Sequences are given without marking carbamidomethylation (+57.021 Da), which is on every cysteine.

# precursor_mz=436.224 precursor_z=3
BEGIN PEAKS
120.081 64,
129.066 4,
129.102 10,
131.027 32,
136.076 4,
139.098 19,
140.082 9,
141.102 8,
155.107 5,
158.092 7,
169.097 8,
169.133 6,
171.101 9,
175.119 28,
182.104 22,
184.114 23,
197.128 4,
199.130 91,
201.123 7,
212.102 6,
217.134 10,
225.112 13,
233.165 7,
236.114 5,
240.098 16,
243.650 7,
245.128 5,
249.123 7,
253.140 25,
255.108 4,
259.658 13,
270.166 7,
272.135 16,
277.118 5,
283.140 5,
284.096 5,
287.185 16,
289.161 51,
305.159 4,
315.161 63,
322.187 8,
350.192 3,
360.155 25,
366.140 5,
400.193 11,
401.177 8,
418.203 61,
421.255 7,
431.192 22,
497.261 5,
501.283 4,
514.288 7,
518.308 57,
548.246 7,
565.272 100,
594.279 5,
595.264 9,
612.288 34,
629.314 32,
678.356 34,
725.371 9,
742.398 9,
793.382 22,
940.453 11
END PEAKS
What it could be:
* (ac)-RAPFDLFENR (high, 90%)
Molecular formula: C59H87N17O17; Explained intensity: 45%; Backbone bonds with an ion: 7 of 9; Organism: Homo sapiens
Matched peaks: 175.119 y1 | 289.161 y2 | 418.203 y3 | 565.272 y4 | 283.140 y4++ | 678.356 y5 | 793.382 y6 | 940.453 y7 | 158.092 y1-NH3 | 272.135 y2-NH3 | 400.193 y3-H2O | 401.177 y3-NH3 | 548.246 y4-NH3 | 141.102 internal-AP-CO | 169.097 internal-AP | 217.134 internal-PF-CO | 245.128 internal-PF | 249.123 internal-FE-CO | 277.118 internal-FE | 360.155 internal-PFD | 431.192 internal-APFD | 120.081 immonium F

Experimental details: The sample under study is from Homo sapiens. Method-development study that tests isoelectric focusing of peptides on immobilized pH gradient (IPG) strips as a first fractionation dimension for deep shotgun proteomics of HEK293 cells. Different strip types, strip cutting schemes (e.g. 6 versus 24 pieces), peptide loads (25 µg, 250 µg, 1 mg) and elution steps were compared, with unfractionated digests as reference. Recorded for this sample: run type: fraction series; strain: HEK293; material: cells; dose: 250 µg peptide; fraction: 06. The digestion used trypsin. Spectra were acquired by HCD fragmentation.